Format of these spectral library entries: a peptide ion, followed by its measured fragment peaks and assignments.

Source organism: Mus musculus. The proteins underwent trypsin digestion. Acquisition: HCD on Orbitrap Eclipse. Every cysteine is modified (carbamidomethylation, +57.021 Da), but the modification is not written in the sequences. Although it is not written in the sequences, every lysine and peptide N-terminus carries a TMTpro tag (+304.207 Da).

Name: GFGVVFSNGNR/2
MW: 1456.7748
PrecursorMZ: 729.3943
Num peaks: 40
110.071 11
120.081 18 imm(F)
136.076 7
158.092 11 y(1)-NH3
175.119 42 y(1)
181.597 18
230.170 28
233.180 11
272.135 9 y(2)-NH3
305.214 28 whole tag
323.225 11
346.183 10 y(3)
362.236 18 b(1)
418.298 8
420.241 8
443.199 14 y(4)-NH3
451.320 25
460.226 8 y(4)
509.304 7 b(2)
547.258 13 y(5)
566.325 25 b(3)
637.398 14 a(4)
665.394 43 b(4)
694.326 13 y(6)
764.462 37 b(5)
793.394 14 y(7)
911.529 7 b(6)
949.483 15 y(9)
1096.551 11 y(10)
1153.573 12
1228.616 17
1279.621 14
1282.633 12
1283.632 19
1285.638 22
1296.643 44
1297.642 69
1299.653 33
1300.654 83
1302.661 100
Confidence: 99%

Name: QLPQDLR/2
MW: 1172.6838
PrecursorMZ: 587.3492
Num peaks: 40
110.071 4
136.076 5
158.092 9 y(1)-NH3
159.092 31
175.119 43 y(1)
181.596 7
226.118 4 internal PQ
230.170 8
233.180 4
271.176 7 y(2)-NH3
288.203 100 y(2)
299.150 3
300.171 5
305.214 10 whole tag
327.145 6
341.145 13 internal PQD
344.172 24
348.257 3
376.251 12
405.278 5 a(1)
433.273 30 b(1)
451.319 7
454.229 7 internal LPQD
457.255 7
518.362 5 a(2)
546.356 28 b(2)
559.352 3
611.314 8 y(5)-NH3
628.340 10 y(5)
695.440 4
741.423 5 y(6)
886.493 21 b(5)
944.531 5
995.529 3
1001.547 3
1012.555 22
1013.555 27
1016.566 20
1017.569 22
1018.573 29
Confidence: 90%

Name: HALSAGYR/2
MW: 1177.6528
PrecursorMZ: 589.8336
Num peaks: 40
110.071 100 imm(H)
136.076 40 imm(Y)
152.057 13
158.092 33 y(1)-NH3
174.058 14
175.119 70 y(1)
181.108 15
181.594 40
181.601 39
193.097 24
195.087 13
209.103 35
216.098 12 internal SAG
221.640 25
226.082 18
230.170 27
257.158 16
284.148 12
305.215 31 whole tag
321.156 13 y(2)-NH3
378.177 14 y(3)-NH3
395.204 13 y(3)
414.278 26 a(1)
442.273 42 b(1)
451.320 15
466.240 14 y(4)
513.310 36 b(2)
536.246 15 y(5)-NH3
552.368 20
553.274 14 y(5)
666.354 17 y(6)
737.393 31 y(7)
874.453 14
1001.499 15
1017.523 48
1018.523 75
1020.534 34
1021.535 51
1022.538 51
1023.541 82
Confidence: 99%

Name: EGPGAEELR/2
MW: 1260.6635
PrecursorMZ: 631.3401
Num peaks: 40
148.774 14
148.781 14
148.787 29
148.794 31
148.801 15
148.807 14
158.092 25 y(1)-NH3
175.119 99 y(1)
181.597 27
230.170 28
271.176 22 y(2)-NH3
288.203 94 y(2)
305.214 31 whole tag
355.161 13 internal PGAE
406.262 16 a(1)
417.245 23 y(3)
433.273 16
434.256 38 b(1)
451.319 35
491.278 20 b(2)
495.186 14
550.388 13
587.315 19
604.373 17
613.329 18
645.352 22 b(4)
716.388 20 b(5)
771.398 21 y(7)
811.393 19 y(8)-NH3
828.419 96 y(8)
845.430 28 b(6)
974.471 27 b(7)
1032.505 15
1083.508 15
1087.520 31
1089.527 15
1100.532 40
1101.531 57
1104.543 95
1105.543 100
Confidence: 99%

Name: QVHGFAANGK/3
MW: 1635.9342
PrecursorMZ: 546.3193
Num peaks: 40
110.071 54 imm(H)
120.081 6 imm(F)
175.119 19
181.598 22
195.088 8 internal HG
230.170 15
305.214 19 whole tag
321.207 41
335.204 69 b(3)++
362.236 7
363.715 100 b(4)++
388.288 9
390.303 6
405.278 10 a(1)
418.298 11
423.251 34
432.220 6
432.270 7
433.273 76 b(1)
437.249 29 b(5)++
451.320 26 y(1)
472.767 20 b(6)++
504.346 16 a(2)
508.341 27 y(2)
520.305 6
525.299 15
531.382 8
532.341 70 b(2)
548.372 12
622.384 26 y(3)
660.425 10
669.399 7 b(3)
693.421 19 y(4)
764.458 12 y(5)
930.504 13
931.500 19
933.510 9
934.512 17
936.519 21
968.546 7 y(7)
Confidence: 99%